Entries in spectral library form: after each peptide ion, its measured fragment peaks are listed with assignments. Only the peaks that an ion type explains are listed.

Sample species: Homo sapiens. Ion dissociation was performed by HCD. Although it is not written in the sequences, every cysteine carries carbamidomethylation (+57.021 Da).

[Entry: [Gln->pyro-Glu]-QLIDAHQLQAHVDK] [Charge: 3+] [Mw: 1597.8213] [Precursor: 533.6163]
#Ion m/z, Height [%], Annotation
631.315, 100, y11^2+
197.129, 80, a2
538.287, 54, y9^2+
110.072, 43, imm(H)
129.103, 40, y1-18
569.305, 36, y5
262.141, 35, y2
573.808, 34, y10^2+
622.808, 31, y11-17^2+
688.362, 29, y12^2+ isotope
938.509, 28, y8
687.861, 28, y12^2+
458.910, 27, y12^3+
361.208, 27, y3
147.113, 27, y1
810.452, 26, y7
789.392, 24, b7
324.131, 22, internal DAH
697.364, 22, y6
498.267, 20, y4
679.358, 20, y6-18
130.087, 17, y1-17
452.192, 16, internal DAHQ
453.239, 16, b4
902.475, 16, b8
310.213, 16, a3
338.209, 14, b3
921.478, 14, y8-17
761.395, 13, a7
Confidence in the match: 99%

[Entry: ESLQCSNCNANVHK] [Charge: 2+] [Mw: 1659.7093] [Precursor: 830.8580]
#Ion m/z, Height [%], Annotation
1203.502, 100, y10
1043.470, 84, y9
284.172, 66, y2
956.439, 50, y8
312.155, 36, b3-18
657.770, 36, y11-17^2+
242.150, 35, internal LQ
497.284, 35, y4
329.182, 19, internal SLQ
440.215, 18, b4-18
602.257, 18, y10^2+
217.082, 16, b2
199.072, 15, b2-18
842.387, 13, y7
682.365, 12, y6
568.318, 12, y5
147.113, 11, y1
330.166, 10, b3
458.224, 9, b4
Confidence in the match: 99%

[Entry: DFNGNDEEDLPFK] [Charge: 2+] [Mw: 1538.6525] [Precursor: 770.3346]
#Ion m/z, Height [%], Annotation
391.234, 100, y3
235.108, 99, a2
120.081, 27, imm(F)
1163.516, 27, y10
147.113, 25, y1
504.318, 24, y4
992.457, 23, y8
263.103, 23, b2
1277.568, 17, y11
129.102, 15, y1-18
294.182, 14, y2
877.426, 13, y7
619.341, 12, y5
1106.499, 11, y9
245.129, 11, internal PF
748.381, 11, y6
859.418, 9, y7-18
130.086, 8, y1-17
172.072, 8, internal NG
434.168, 8, b4
217.134, 5, internal PF-28
1089.470, 3, y9-17
211.144, 3, internal LP
774.260, 3, b7-18
262.118, 3, internal FN
287.099, 3, internal GND
259.091, 3, internal EE
Confidence in the match: 99%

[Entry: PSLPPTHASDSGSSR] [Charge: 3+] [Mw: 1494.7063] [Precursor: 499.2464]
#Ion m/z, Height [%], Annotation
599.781, 100, y12^2+
766.339, 12, y8
551.255, 12, y11^2+
185.094, 12, b2
493.241, 11, y5
695.301, 11, y7
167.083, 9, b2-18
452.204, 7, y9^2+
1101.503, 7, y11
157.099, 7, a2
280.168, 7, b3-18
590.776, 6, y12-18^2+
656.323, 5, y13^2+
110.073, 5, imm(H)
699.840, 4, y14^2+
903.401, 4, y9
298.179, 3, b3
365.701, 3, b7^2+
502.728, 3, y10^2+
1004.448, 3, y10
608.269, 3, y6
296.163, 2, internal PPT
175.121, 2, y1
400.190, 2, y12^3+
593.338, 2, b6
575.320, 1, b6-18
356.698, 1, b7-18^2+
433.224, 1, internal PPTH
278.153, 1, internal PPT-18
1198.561, 1, y12
493.721, 1, y10-18^2+
406.208, 1, y4
504.260, 1, internal PPTHA
395.233, 1, b4
542.252, 1, y11-18^2+
690.838, 1, y14-18^2+
Confidence in the match: 99%